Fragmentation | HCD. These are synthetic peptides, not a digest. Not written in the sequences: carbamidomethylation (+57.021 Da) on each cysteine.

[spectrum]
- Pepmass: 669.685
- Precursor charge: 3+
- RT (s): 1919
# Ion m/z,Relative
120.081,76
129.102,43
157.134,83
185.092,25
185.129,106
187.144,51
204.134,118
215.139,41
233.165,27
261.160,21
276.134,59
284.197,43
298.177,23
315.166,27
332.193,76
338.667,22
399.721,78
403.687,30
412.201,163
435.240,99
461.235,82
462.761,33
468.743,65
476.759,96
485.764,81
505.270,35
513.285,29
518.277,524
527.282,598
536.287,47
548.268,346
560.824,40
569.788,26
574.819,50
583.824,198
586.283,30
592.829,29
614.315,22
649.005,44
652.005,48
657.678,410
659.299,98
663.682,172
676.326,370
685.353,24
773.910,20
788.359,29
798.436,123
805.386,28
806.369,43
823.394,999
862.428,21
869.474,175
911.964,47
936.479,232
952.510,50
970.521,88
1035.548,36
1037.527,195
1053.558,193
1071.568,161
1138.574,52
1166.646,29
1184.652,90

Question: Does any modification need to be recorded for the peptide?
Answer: Negative.

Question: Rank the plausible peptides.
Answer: ALVKEEQATTIFQSEQGK (prob. 99%)

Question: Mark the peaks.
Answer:
y2: 204.134
y3: 332.193
y4: 461.235
y5: 548.268
y6: 676.326
y6^2: 338.667
y7: 823.394
y7^2: 412.201
y8: 936.479
y8^2: 468.743
y9: 1037.527
y10: 1138.574
y10^2: 569.788
y15^2: 862.428
y16^2: 911.964
b2: 185.129
b3: 284.197
b7: 798.436
b7^2: 399.721
b8: 869.474
b8^2: 435.240
b9: 970.521
b9^2: 485.764
b10: 1071.568
b10^2: 536.287
b11: 1184.652
b11^2: 592.829
b14^2: 773.910
y1-18: 129.102
y3-17: 315.166
y6-17: 659.299
y7-18: 805.386
y7-17: 806.369
y7-17^2: 403.687
b9-18: 952.510
b9-18^2: 476.759
b10-18: 1053.558
b10-18^2: 527.282
b11-18: 1166.646
b11-18^2: 583.824
a2: 157.134
prec-18^3: 663.682
int. TI-28: 187.144
int. TI: 215.139
int. IF-28: 233.165
int. IF: 261.160
int. FQ: 276.134
imm. F: 120.081

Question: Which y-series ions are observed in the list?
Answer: y2, y3, y4, y5, y6, y7, y8, y9, y10, y15 and y16.

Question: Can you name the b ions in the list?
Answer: b2, b3, b7, b8, b9, b10, b11 and b14.

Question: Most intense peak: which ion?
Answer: The peak at m/z 823.394 is y7: the last 7 residues (FQSEQGK), charge 1+.

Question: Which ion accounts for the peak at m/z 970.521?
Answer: The ion b9 accounts for m/z 970.521: the first 9 residues (ALVKEEQAT), charge 1+.